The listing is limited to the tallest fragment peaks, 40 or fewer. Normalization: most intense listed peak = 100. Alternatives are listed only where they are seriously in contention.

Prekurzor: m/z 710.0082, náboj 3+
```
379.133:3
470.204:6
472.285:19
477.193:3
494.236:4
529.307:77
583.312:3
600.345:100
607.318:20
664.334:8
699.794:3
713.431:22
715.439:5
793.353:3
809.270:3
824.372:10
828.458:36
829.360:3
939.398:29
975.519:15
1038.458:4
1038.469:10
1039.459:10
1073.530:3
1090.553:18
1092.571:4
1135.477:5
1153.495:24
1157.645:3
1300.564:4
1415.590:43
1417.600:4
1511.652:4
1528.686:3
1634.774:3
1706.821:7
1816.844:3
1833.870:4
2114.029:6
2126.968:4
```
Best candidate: EHINLGC[+57.0215]DVDFDIAGPSIR (confidence 98%)
Mods: carbamidomethylation on C7 | Molecular formula: C91H142N26O31S | Intensity explained: 86% | Backbone bonds with an ion: 12 of 18 | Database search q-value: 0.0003 | From protein: Non-selective voltage-gated ion channel VDAC1 (Vdac1, Q60932)
Annotation: b8^2+ = 470.204; y4 = 472.285; b4 = 494.236; y5 = 529.307; y6 = 600.345; b5 = 607.318; b6 = 664.334; y7 = 713.431; b7 = 824.372; y8 = 828.458; b8 = 939.398; y9 = 975.519; b9 = 1038.469; y10-NH3 = 1073.530; y10 = 1090.553; b10-H2O = 1135.477; b10 = 1153.495; b11 = 1300.564; b12 = 1415.590; b13-NH3 = 1511.652; b13 = 1528.686; y15 = 1634.774

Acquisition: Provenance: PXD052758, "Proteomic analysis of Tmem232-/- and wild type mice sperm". Origin (species): Mus musculus. Conditions of this sample: material: sperm from caudal epididymis; time: 8 weeks old; multiplexed genotypes: Tmem232 knockout and wild type. Enzymatic digestion was performed using trypsin. The measurements were made on timsTOF Pro. The peak lists were processed by MaxQuant, which moves fragments of known charge to their 1+ m/z.